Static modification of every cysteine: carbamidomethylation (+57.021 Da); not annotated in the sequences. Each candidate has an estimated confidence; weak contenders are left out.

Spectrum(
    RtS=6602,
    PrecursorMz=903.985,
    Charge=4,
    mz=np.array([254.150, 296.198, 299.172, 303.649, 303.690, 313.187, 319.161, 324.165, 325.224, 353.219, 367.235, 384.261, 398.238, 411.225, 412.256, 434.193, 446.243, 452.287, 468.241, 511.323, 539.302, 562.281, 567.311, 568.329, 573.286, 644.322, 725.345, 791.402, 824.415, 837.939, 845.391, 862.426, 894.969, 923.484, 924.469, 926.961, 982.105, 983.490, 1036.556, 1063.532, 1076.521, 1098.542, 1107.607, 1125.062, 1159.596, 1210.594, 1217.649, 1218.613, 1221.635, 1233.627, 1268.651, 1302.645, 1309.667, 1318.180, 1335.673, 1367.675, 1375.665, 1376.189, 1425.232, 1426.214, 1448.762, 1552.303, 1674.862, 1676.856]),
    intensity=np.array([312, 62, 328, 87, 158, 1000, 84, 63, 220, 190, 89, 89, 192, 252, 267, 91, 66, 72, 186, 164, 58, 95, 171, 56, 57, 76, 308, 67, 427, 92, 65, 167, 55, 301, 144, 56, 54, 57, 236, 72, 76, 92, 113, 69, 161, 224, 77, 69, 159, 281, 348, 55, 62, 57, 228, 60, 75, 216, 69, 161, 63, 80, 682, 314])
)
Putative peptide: IAQVVGPVVDVAFATDDKLPEINNALVVYKDGDK - 99%
PTMs: none | Share of listed intensity explained: 62% | Bonds covered: 19 of 33 | Source protein: ATP synthase subunit beta (atpD, P95789) | Protein's organism: Streptococcus mutans | Neutral mass: 3611.911 Da
Fragment ions: 254.15 [VGP internal], 296.20 [PVV internal], 299.17 [AQV internal], 313.19 [b3], 319.16 [y3], 353.22 [VVGP internal], 384.26 [a4], 398.24 [AQVV internal], 411.23 [PVVD internal], 412.26 [b4], 434.19 [y4], 511.32 [b5], 562.28 [y5], 725.35 [y6], 824.42 [y7], 837.94 [y15^2+], 923.48 [y8], 1036.56 [y9], 1107.61 [y10], 1159.60 [y21^2+], 1221.64 [y11], 1268.65 [y23^2+], 1309.67 [y24-NH3^2+], 1318.18 [y24^2+], 1335.67 [y12], 1425.23 [y26^2+], 1448.76 [y13], 1674.86 [y15]

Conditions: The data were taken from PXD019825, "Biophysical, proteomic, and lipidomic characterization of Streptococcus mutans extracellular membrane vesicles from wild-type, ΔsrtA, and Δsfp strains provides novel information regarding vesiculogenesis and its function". Sample organism: Streptococcus mutans serotype C. Experimental condition: material: cytoplasmic membrane; medium: Terleckyj defined medium; genotype: wild type. Proteins were subjected to digestion with trypsin. Note that the instrument was Q Exactive HF.